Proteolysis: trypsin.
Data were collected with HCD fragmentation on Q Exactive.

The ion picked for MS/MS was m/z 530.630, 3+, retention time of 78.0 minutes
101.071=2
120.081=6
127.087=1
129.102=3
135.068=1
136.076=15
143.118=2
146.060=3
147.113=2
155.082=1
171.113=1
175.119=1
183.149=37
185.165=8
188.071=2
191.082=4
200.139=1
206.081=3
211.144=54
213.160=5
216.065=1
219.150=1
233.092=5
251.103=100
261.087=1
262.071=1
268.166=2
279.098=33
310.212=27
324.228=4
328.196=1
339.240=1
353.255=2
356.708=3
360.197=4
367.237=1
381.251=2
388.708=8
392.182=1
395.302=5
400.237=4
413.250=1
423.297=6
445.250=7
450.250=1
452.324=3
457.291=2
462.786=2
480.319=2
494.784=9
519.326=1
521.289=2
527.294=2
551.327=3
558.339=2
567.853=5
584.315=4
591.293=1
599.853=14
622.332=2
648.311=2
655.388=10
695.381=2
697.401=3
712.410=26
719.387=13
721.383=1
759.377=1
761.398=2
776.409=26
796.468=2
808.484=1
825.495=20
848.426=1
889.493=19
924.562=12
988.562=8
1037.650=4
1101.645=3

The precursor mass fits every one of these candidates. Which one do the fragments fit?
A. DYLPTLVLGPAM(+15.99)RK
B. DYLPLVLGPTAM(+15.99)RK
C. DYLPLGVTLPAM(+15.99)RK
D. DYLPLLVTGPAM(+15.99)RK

The answer is B. Count the b and y ions that match: 8 for A, 17 for B, 10 for C and 12 for D.

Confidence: 99%
Annotated peaks: 127.087 -> GP-CO internal; 129.102 -> y1-H2O; 136.076 -> imm Y; 143.118 -> LG-CO internal; 147.113 -> y1; 155.082 -> GP internal; 171.113 -> LG internal; 183.149 -> LP-CO internal; 185.165 -> LV-CO internal; 211.144 -> LP internal; 213.160 -> LV internal; 251.103 -> a2; 261.087 -> b2-H2O; 268.166 -> LGP internal; 279.098 -> b2; 310.212 -> PLV internal; 324.228 -> LPL internal; 328.196 -> y6-CH4SO^2+; 356.708 -> y7-CH4SO^2+; 360.197 -> y6^2+; 367.237 -> VLGP internal; 388.708 -> y7^2+; 392.182 -> b3; 400.237 -> y11^3+; 413.250 -> y8-CH4SO^2+; 423.297 -> LPLV internal; 445.250 -> y8^2+; 450.250 -> y3; 457.291 -> y4-CH4SO; 462.786 -> y9-CH4SO^2+; 480.319 -> PLVLG internal; 494.784 -> y9^2+; 519.326 -> y10-CH4SO^2+; 521.289 -> y4; 551.327 -> y10^2+; 558.339 -> y5-CH4SO; 567.853 -> y11-CH4SO^2+; 599.853 -> y11^2+; 622.332 -> y5; 655.388 -> y6-CH4SO; 712.410 -> y7-CH4SO; 719.387 -> y6; 759.377 -> y7-NH3; 776.409 -> y7; 796.468 -> b7-H2O; 825.495 -> y8-CH4SO; 889.493 -> y8; 924.562 -> y9-CH4SO; 988.562 -> y9; 1037.650 -> y10-CH4SO; 1101.645 -> y10